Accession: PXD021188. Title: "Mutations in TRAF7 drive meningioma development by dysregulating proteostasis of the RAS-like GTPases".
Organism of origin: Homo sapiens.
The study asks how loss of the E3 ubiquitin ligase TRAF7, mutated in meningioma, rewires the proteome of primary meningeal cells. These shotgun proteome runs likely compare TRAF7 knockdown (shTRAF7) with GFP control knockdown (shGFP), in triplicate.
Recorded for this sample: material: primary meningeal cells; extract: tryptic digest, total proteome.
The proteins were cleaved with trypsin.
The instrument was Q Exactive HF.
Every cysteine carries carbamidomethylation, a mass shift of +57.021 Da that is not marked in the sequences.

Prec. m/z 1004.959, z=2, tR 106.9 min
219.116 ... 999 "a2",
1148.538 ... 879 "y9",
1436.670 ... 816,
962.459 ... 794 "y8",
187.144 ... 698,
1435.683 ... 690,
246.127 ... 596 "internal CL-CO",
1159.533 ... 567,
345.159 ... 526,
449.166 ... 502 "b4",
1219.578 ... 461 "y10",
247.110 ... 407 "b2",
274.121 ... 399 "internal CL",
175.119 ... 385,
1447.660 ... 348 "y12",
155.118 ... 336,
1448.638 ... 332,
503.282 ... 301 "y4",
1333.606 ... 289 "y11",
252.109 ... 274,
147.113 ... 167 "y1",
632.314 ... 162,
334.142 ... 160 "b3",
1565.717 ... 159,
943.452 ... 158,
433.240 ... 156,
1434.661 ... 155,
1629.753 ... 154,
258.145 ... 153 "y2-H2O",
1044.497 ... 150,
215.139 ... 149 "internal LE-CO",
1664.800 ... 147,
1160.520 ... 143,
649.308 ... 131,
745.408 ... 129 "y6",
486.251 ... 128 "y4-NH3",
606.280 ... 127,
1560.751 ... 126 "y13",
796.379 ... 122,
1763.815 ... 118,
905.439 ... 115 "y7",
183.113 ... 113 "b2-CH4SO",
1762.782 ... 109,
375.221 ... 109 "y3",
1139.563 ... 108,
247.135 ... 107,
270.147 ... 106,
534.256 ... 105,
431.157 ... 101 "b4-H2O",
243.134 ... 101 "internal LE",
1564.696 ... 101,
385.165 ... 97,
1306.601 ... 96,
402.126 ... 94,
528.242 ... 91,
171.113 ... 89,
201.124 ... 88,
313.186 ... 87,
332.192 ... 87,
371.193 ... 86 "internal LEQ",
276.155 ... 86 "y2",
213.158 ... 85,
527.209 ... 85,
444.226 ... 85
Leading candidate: M(ox)VSDINNAWGCLEQVEK [very strong]
Modifications: oxidation on M1 | Matched intensity: 49% | From protein: Alpha-actinin-1 (ACTN1, P12814) | Location: 360-376 | Species: Homo sapiens | Observed mass: 2007.903 Da | Order not fixed by the main ion series: M1-V2, L12-E13